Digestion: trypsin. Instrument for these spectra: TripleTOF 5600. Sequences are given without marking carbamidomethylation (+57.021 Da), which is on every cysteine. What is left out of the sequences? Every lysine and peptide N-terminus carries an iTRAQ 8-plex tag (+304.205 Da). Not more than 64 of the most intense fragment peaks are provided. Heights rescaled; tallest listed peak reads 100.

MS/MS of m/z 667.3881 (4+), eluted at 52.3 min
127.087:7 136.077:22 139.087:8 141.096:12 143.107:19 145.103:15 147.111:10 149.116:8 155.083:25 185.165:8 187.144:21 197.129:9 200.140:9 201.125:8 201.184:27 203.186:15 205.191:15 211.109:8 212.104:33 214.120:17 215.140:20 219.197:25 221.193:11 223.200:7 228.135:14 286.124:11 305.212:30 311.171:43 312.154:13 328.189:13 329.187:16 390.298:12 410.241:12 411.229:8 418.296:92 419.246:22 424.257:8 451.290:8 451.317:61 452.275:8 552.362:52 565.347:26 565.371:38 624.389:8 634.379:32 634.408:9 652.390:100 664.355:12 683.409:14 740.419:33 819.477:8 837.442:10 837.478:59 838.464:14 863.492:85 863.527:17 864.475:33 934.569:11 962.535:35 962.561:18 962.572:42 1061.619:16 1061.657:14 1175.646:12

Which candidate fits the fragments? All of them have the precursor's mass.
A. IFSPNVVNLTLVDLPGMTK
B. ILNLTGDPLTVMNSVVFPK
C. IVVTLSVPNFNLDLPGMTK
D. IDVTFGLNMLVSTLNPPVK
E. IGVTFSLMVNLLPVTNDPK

Select A (IFSPNVVNLTLVDLPGMTK).

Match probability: 0.99
Peak labels: 451.317 y1, 552.362 y2, 683.409 y3, 740.419 y4, 837.478 y5, 419.246 y5^2, 418.296 b1, 565.371 b2, 652.390 b3, 863.492 b5, 962.561 b6, 1061.619 b7, 819.477 y5-18, 410.241 y5-18^2, 634.379 b3-18, 390.298 a1, 934.569 a6, 127.087 internal PG-28, 155.083 internal PG, 187.144 internal LT-28, 197.129 internal LT-18, 200.140 internal NL-28, 212.104 internal PN, 214.120 internal NV, 215.140 internal LT, 228.135 internal NL, 286.124 internal PGM, 311.171 internal PNV, 328.189 internal LVD, 305.212 whole tag